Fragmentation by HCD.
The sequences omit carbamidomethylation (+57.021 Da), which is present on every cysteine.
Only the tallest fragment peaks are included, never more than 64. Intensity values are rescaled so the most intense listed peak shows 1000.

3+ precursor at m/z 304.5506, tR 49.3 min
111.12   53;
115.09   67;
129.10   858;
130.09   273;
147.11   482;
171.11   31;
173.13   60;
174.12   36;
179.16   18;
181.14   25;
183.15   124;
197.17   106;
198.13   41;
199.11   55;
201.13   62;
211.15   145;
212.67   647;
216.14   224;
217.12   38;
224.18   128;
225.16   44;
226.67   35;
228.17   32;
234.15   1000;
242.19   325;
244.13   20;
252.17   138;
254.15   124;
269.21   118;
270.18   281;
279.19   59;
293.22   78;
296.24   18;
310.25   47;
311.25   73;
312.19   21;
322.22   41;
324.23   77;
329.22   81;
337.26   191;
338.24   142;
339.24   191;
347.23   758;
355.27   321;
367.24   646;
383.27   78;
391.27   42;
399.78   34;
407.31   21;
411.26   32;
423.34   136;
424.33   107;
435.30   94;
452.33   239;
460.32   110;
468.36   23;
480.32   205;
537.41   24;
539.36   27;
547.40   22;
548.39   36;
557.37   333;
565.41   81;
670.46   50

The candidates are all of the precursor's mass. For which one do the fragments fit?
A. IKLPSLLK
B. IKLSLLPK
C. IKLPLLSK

C. Count the b and y ions that match: 13 for A, 8 for B and 15 for C.

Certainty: high
Fragment assignments:
ion	m/z
y(2)	234.15
y(1)-H2O	129.10
y(3)	347.23
y(1)	147.11
y(5)	557.37
b(2)	242.19
b(3)	355.27
y(5)-H2O++	270.18
y(1)-NH3	130.09
b(4)	452.33
y(2)-H2O	216.14
b(3)-H2O	337.26
internal KLP	339.24
internal LP	211.15
b(3)-NH3	338.24
b(2)-H2O	224.18
internal LP-CO	183.15
y(4)	460.32
a(4)	424.33
b(4)-NH3	435.30
y(3)-H2O	329.22
b(5)	565.41
b(7)++	383.27
internal LPL	324.23
internal LS	201.13
internal LS-CO	173.13
y(5)++	279.19
y(6)	670.46
b(2)-NH3	225.16
y(7)-NH3++	391.27
y(2)-NH3	217.12
y(3)++	174.12
b(5)-NH3	548.39
b(4)++	226.67
y(7)++	399.78
internal PLLS	411.26
y(5)-H2O	539.36
a(5)	537.41
b(5)-H2O	547.40